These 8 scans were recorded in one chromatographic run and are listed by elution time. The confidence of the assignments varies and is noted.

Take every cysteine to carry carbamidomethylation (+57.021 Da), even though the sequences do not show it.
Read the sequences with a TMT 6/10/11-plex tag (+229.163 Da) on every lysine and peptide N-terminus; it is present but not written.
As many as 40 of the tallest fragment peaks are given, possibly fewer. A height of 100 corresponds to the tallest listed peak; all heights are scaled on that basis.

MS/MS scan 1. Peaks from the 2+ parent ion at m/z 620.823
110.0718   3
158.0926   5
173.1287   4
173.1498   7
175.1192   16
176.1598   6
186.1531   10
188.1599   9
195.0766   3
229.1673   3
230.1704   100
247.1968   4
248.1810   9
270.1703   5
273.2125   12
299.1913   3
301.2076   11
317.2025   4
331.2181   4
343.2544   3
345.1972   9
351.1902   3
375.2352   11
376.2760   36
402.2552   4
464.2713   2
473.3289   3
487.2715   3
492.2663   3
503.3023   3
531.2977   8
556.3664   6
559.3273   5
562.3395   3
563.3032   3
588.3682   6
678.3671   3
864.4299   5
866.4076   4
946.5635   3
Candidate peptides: {"DFATSDSIR": 0.60}
Peak assignments: y1-NH3 at 158.09; y1 at 175.12; whole tag at 230.17; a1 at 317.20; b1 at 345.20; y3 at 375.24; a2 at 464.27; b2 at 492.27; b3 at 563.30; b6 at 866.41

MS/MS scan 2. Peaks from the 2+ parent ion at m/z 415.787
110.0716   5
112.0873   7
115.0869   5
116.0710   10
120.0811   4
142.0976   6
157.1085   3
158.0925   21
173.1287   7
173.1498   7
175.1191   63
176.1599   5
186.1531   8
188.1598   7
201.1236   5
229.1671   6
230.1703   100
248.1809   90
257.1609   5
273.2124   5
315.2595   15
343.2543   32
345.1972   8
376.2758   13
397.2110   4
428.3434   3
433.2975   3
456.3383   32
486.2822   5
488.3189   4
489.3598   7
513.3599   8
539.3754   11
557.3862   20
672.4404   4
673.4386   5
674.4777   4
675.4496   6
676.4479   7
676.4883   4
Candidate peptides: unassigned

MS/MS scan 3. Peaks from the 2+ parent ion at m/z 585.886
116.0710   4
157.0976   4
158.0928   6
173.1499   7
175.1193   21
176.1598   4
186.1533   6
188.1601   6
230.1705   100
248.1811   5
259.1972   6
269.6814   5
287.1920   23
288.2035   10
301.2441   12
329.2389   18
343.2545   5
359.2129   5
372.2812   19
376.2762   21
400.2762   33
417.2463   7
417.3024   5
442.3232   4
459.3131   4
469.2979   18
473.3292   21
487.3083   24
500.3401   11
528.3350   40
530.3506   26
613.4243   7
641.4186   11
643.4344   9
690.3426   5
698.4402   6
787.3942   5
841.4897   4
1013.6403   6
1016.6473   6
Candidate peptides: {"GLQIGPK": 0.90}
Calculated mass: 1169.7538 Da; Intensity explained: 62%
Peak assignments: whole tag at 230.17; a1 at 259.20; b1 at 287.19; a2 at 372.28; y1 at 376.28; b2 at 400.28; y2 at 473.33; a3 at 500.34; b3 at 528.34; y3 at 530.35; a4 at 613.42; b4 at 641.42; y4 at 643.43; b5 at 698.44

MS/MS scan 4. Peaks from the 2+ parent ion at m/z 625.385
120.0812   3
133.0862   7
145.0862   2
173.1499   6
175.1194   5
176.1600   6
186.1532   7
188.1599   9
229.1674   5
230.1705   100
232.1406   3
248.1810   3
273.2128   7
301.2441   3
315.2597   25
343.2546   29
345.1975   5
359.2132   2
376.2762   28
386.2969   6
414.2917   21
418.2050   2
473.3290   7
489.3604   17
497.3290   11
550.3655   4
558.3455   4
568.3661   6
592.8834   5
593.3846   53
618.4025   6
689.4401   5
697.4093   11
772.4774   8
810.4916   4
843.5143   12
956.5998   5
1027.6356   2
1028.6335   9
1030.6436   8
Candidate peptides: {"LAM(+15.99)AELK": 0.90}
Calculated mass: 1248.7517 Da; Intensity explained: 74%
Peak assignments: whole tag at 230.17; a1 at 315.26; b1 at 343.25; y1 at 376.28; a2 at 386.30; b2 at 414.29; y2 at 489.36; b3-CH4SO at 497.33; b4-CH4SO at 568.37; p-CH4SO++ at 593.38; y3 at 618.40; y4 at 689.44; b5-CH4SO at 697.41; y5-CH4SO at 772.48; b6-CH4SO at 810.49; y6-CH4SO at 843.51

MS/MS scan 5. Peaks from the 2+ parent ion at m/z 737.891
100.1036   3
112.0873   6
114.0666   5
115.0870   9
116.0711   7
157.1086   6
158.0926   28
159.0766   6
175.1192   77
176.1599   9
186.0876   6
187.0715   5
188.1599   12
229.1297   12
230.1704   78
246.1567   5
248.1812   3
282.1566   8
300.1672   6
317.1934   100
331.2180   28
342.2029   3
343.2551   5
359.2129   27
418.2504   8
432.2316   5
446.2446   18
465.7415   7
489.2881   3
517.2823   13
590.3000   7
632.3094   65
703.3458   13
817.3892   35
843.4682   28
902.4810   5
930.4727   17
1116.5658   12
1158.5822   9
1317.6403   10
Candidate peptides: {"TDADAEVAVGAAR": 0.98}
Calculated mass: 1473.7626 Da; Intensity explained: 72%
Peak assignments: immonium R-NH3 at 112.09; y1-H2O at 157.11; y1-NH3 at 158.09; int DA-CO at 159.08; y1 at 175.12; int DA at 187.07; y2-NH3 at 229.13; whole tag at 230.17; y2 at 246.16; y3-NH3 at 300.17; y3 at 317.19; b1 at 331.22; a2 at 418.25; b2 at 446.24; a3 at 489.29; b3 at 517.28; b4 at 632.31; b5 at 703.35; y9 at 843.47; b10 at 1158.58

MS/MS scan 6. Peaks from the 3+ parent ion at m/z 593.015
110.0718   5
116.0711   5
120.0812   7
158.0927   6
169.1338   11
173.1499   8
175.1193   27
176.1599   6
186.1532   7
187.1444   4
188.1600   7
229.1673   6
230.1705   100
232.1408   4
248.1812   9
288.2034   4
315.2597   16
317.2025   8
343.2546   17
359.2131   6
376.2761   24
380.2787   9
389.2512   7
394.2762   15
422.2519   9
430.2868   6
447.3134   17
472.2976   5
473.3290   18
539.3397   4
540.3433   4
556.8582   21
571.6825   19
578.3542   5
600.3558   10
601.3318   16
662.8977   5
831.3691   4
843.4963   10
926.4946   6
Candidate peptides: {"SLKPLDM(+15.99)ETIR": 0.90}
Calculated mass: 1776.0221 Da; Intensity explained: 50%; From protein: Pyruvate dehydrogenase E1, alpha subunit (EHUX00137_LOCUS46395, R1B9S2)
Peak assignments: y1-NH3 at 158.09; y1 at 175.12; whole tag at 230.17; y2 at 288.20; b1 at 317.20; y3 at 389.25; b3++ at 394.28; b2 at 430.29; b6++ at 556.86; p-CH4SO+++ at 571.68; y5-CH4SO at 601.33; y8-CH4SO at 926.49

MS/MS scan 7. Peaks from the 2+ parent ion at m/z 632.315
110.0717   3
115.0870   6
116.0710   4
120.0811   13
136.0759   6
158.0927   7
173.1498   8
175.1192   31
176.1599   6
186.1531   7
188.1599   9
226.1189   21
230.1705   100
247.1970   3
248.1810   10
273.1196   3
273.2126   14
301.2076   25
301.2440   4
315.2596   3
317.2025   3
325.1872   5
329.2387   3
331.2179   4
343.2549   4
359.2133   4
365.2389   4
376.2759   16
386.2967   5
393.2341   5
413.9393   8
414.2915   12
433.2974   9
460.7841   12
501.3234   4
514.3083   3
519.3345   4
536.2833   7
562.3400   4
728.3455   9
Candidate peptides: {"YYGDVFDR": 0.45}
Peak assignments: immonium F at 120.08; immonium Y at 136.08; y1-NH3 at 158.09; y1 at 175.12; whole tag at 230.17; y2-NH3 at 273.12; a1 at 365.24; b1 at 393.23; y4 at 536.28; b4 at 728.35

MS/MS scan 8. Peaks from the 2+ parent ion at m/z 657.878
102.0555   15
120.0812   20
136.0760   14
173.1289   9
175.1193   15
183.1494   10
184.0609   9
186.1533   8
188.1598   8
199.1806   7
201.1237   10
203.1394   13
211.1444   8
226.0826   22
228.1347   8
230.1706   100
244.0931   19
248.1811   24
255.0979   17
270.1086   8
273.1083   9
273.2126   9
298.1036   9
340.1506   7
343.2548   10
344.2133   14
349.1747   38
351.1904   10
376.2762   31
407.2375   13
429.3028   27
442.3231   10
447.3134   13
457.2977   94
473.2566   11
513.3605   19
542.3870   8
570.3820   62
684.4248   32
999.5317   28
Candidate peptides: not identified

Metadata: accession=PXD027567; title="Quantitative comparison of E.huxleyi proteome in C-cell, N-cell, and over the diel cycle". The sample derives from Emiliania huxleyi. The protease here was trypsin. Instrument: Q Exactive HF (fragmentation by HCD).